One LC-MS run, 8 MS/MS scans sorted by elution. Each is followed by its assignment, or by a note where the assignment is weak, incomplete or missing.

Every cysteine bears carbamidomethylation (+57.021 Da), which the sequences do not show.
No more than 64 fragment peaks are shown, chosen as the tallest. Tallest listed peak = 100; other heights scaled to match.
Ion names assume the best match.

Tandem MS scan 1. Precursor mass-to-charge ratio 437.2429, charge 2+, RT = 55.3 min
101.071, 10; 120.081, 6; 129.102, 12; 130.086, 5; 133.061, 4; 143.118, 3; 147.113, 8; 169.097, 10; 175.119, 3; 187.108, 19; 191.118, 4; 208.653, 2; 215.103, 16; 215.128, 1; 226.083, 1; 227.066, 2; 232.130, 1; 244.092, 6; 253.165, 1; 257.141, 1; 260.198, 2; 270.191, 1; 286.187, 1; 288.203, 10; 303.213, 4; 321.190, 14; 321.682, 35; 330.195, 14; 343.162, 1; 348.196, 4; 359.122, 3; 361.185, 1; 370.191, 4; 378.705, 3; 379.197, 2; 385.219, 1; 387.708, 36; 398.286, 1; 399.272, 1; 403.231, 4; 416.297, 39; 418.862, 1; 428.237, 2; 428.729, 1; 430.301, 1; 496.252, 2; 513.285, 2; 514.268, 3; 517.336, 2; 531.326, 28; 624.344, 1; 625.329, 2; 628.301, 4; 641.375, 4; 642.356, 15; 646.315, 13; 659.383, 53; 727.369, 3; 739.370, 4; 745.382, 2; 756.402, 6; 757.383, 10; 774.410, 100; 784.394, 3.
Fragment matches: 147.11 [y1 +K], 303.21 [y2 +R], 416.30 [y3 +L], 531.33 [y4 +D], 244.09 [b2 +DQ], 343.16 [b3 +V], 727.37 [b6 +DLR], 129.10 [y1-H2O], 130.09 [y1-NH3], 286.19 [y2-NH3], 398.29 [y3-H2O], 399.27 [y3-NH3], 226.08 [b2-H2O], 227.07 [b2-NH3], 428.24 [precursor-H2O++], 428.73 [precursor-NH3++], 101.07 [immonium Q]
Match: DQVDLRK, probability 80%; else something else, probability 20%

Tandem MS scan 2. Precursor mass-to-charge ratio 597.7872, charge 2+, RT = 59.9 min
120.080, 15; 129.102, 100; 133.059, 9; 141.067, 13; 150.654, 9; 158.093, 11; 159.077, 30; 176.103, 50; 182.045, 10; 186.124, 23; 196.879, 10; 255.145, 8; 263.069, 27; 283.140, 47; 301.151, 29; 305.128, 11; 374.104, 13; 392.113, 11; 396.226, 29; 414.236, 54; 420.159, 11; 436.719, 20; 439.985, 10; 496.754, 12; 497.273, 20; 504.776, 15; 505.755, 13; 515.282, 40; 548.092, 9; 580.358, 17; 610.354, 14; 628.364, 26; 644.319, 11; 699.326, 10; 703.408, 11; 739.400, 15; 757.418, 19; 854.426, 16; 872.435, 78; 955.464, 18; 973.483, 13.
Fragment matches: no ion series assigned
Match: not identified

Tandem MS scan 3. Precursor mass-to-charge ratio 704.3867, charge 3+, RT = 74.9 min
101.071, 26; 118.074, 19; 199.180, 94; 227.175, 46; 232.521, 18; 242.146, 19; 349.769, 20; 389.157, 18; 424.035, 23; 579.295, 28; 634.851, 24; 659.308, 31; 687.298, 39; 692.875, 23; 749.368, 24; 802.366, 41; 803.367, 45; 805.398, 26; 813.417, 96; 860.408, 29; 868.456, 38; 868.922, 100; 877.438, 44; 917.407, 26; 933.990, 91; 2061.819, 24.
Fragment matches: no ion series assigned
Match: no reliable match

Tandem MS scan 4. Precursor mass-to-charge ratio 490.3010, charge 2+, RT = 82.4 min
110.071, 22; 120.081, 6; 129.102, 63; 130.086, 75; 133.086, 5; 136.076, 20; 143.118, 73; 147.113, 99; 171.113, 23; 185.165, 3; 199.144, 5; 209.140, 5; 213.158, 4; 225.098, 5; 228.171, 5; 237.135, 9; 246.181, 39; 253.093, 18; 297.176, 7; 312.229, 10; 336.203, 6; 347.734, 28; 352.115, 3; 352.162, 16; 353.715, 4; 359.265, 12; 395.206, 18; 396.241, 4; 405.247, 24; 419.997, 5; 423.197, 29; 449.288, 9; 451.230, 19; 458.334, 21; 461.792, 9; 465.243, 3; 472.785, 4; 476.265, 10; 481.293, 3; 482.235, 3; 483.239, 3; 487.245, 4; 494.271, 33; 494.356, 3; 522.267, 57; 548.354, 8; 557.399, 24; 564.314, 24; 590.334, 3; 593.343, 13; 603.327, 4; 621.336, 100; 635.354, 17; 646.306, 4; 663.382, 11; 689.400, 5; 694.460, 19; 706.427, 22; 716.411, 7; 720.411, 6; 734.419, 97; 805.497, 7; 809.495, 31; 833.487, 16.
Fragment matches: 147.11 [y1 +K], 246.18 [y2 +V], 359.27 [y3 +I], 621.34 [b5], 734.42 [b6 +I], 833.49 [b7 +V], 129.10 [y1-H2O], 130.09 [y1-NH3], 228.17 [y2-H2O], 603.33 [b5-H2O], 716.41 [b6-H2O], 593.34 [a5], 706.43 [a6], 805.50 [a7], 481.29 [precursor-H2O++], 136.08 [immonium Y]
Match: RYLTSIVK, probability 45%; else something else, probability 55%

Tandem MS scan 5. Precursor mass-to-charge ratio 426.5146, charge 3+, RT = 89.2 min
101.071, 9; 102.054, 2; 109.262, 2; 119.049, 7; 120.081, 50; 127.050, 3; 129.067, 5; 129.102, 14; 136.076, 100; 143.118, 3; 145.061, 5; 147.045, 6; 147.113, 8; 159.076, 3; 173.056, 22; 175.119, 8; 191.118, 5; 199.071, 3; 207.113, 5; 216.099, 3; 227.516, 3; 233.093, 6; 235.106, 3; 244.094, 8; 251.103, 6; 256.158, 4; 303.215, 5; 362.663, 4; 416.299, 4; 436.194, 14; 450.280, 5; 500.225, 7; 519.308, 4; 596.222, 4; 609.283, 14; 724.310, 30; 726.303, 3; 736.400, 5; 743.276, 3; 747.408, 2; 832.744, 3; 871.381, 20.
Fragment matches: no ion series assigned
Match: unknown

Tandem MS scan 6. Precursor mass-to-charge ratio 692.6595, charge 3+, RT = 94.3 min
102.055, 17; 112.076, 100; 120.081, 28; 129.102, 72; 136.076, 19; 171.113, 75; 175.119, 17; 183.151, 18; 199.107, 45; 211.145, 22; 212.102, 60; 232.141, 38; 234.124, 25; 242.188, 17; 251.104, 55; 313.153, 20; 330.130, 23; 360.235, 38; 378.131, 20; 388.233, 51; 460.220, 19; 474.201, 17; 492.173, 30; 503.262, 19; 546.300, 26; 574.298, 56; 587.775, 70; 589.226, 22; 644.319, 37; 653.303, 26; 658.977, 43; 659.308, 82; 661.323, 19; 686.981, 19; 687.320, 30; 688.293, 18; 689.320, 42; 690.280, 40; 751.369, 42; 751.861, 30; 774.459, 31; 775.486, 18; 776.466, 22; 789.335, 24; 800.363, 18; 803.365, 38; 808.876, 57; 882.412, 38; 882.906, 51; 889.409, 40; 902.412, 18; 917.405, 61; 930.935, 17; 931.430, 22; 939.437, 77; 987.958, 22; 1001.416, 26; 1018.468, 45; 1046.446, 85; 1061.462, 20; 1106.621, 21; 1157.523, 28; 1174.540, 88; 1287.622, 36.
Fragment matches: no ion series assigned
Match: none found

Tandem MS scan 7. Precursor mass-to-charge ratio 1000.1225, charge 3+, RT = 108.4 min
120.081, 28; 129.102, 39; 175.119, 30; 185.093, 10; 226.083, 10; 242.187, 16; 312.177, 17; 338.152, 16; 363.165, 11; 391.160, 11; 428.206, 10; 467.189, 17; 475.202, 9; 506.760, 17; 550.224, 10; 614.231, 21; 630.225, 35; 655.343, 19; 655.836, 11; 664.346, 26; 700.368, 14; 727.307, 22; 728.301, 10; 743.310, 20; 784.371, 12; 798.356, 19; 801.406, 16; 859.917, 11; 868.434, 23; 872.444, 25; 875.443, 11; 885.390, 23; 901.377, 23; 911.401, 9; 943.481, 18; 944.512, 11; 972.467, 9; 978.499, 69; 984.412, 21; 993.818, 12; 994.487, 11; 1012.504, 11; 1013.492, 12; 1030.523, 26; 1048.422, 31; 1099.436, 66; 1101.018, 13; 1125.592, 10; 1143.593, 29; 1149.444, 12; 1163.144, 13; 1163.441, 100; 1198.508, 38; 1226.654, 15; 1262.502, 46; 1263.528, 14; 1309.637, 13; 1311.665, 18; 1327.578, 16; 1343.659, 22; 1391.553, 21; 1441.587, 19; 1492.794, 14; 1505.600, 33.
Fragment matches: no ion series assigned
Match: unassigned

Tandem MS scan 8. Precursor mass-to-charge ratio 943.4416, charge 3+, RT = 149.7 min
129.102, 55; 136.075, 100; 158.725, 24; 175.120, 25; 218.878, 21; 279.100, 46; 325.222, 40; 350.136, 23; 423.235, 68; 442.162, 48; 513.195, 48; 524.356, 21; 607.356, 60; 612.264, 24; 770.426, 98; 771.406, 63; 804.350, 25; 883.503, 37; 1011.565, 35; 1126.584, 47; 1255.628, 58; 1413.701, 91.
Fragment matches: no ion series assigned
Match: no confident match

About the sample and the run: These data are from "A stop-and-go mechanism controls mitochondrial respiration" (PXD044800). The sample material stems from Saccharomyces cerevisiae. The study asks how assembly of respiratory complex IV and ATP synthase (complex V) is coordinated in yeast mitochondria, identifying the protein Mra1 as a brake on complex IV assembly. Mitochondria from wild-type and knockout yeast were analysed by complexome profiling (blue-native gel slices) and by differential label-free proteomics of triplicate mitochondrial preparations. The sample was digested using trypsin. Measurements were performed with Orbitrap Exploris 480 as the instrument.